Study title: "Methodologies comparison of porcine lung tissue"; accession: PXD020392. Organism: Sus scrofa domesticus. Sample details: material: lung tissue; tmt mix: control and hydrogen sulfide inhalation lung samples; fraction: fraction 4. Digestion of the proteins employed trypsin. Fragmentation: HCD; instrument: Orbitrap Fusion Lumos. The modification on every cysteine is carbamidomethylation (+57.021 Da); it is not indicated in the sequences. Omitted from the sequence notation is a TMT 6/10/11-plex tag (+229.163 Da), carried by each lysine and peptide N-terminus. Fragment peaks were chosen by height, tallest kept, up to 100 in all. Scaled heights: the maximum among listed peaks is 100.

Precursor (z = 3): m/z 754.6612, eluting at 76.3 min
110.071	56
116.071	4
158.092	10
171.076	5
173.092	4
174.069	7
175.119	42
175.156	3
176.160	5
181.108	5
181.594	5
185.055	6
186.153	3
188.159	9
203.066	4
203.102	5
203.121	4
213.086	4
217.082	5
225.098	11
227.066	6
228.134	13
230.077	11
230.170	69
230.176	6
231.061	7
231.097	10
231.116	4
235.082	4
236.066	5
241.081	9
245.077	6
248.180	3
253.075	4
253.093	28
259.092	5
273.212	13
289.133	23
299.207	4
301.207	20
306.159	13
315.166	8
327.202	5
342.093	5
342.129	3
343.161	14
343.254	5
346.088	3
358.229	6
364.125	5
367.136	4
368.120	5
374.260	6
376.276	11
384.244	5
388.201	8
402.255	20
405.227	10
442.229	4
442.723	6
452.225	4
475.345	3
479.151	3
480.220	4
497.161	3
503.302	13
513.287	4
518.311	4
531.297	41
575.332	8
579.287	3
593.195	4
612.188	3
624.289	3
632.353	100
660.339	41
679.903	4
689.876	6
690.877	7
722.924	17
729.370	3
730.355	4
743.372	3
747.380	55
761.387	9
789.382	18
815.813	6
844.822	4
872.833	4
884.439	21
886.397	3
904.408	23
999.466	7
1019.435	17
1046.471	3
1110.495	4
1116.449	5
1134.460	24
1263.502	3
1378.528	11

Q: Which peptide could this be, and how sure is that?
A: ATEEEDDDEDHDGGLVMR
Conf.: very high, 99%
Not ruled out: none found

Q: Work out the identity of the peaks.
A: 110.071: imm H | 158.092: y1-NH3+ | 175.119: y1+ | 203.066: internal DD-CO | 203.102: internal TE-CO | 203.121: internal VM-CO | 213.086: internal TE-H2O | 217.082: internal ED-CO | 225.098: internal DH-CO | 227.066: internal ED-H2O | 228.134: internal GGL | 230.077: internal DGG | 230.170: intact tag | 231.061: internal DD | 231.097: internal TE | 231.116: internal VM | 241.081: internal EE-H2O | 245.077: internal ED | 253.093: internal DH | 259.092: internal EE | 273.212: a1+ | 289.133: y2-NH3+ | 301.207: b1+ | 306.159: y2+ | 327.202: internal GGLV | 343.161: internal DGGL | 346.088: internal DDD | 367.136: internal HDGG | 368.120: internal DHD | 374.260: a2+ | 384.244: b2-H2O+ | 388.201: y3-NH3+ | 402.255: b2+ | 405.227: y3+ | 442.723: y8++ | 497.161: internal DEDH | 503.302: a3+ | 513.287: b3-H2O+ | 518.311: y4+ | 531.297: b3+ | 575.332: y5+ | 632.353: y6+ | 660.339: b4+ | 729.370: y7-H2O+ | 730.355: y7-NH3+ | 747.380: y7+ | 761.387: a5+ | 789.382: b5+ | 815.813: b12++ | 872.833: b14++ | 884.439: y8+ | 886.397: b6-H2O+ | 904.408: b6+ | 999.466: y9+ | 1019.435: b7+ | 1110.495: y10-H2O+ | 1116.449: b8-H2O+ | 1134.460: b8+ | 1263.502: b9+ | 1378.528: b10+

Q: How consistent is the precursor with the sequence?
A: Using the theoretical m/z of 754.6604, one obtains an error of +1.1 ppm.

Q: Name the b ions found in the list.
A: b1, b2, b3, b4, b5, b6, b7, b8, b9, b10, b12 and b14.